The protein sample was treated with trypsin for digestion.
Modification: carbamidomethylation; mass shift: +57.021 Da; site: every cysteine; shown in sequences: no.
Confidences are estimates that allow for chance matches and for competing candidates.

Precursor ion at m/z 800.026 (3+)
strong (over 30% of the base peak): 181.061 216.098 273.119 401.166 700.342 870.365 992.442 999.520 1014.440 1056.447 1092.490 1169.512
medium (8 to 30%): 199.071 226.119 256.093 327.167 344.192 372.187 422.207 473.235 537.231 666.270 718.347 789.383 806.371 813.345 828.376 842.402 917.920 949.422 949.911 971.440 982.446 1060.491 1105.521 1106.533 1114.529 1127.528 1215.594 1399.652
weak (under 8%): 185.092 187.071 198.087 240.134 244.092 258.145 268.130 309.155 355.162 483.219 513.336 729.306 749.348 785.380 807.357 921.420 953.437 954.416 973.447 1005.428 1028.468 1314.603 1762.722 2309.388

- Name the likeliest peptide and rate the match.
  SQGVEGGEGGENKIWGFEDM[Oxidation]QK, probability 0.99

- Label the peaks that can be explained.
    198.087 b2-H2O
  199.071 b2-NH3
  216.098 b2
  244.092 int EGG
  256.093 b3-NH3
  258.145 y2-NH3
  273.119 b3
  344.192 a4
  355.162 b4-NH3
  372.187 b4
  422.207 y3
  473.235 y4-CH4SO
  483.219 b5-H2O
  537.231 y4
  666.270 y5
  749.348 y6-CH4SO
  806.371 y7-CH4SO
  813.345 y6
  870.365 y7
  949.422 y17^2
  992.442 y8-CH4SO
  1005.428 y18-NH3^2
  1056.447 y8
  1169.512 y9

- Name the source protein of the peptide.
  Rhodanese domain-containing protein (SMACR_01709, A0A8S9A5G5), residues 104 to 125.

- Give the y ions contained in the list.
  y3, y4, y5, y6, y7, y8, y9 and y17.